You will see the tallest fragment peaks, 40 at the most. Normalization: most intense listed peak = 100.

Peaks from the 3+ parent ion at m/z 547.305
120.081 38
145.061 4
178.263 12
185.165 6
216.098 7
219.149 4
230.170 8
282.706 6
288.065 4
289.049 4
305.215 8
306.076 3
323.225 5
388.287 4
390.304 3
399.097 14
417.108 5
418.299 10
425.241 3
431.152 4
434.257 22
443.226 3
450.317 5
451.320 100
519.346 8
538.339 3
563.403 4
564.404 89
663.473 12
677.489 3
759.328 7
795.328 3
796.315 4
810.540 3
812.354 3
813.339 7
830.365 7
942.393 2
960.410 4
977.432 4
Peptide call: SGALNSNDAFVLK[TMTpro] [near certain]
Monoisotopic mass: 1638.8902 Da
Matched intensity: 69%
Bonds covered: 8 of 12
Fragment ions: y1 at 451.320, y2 at 564.404, imm. F at 120.081, y3 at 663.473, intact tag at 305.215, b9 at 830.365, b8 at 759.328, b9-NH3 at 813.339, b3 at 216.098, y2²⁺ at 282.706, int. NSND at 431.152, b10 at 977.432, b2 at 145.061, b10-NH3 at 960.410, b9-H2O at 812.354, y4 at 810.540, b5 at 443.226

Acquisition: The sample analysed here came from Mus musculus. enzyme=trypsin. Mass spectrometer Orbitrap Fusion Lumos, fragmentation HCD.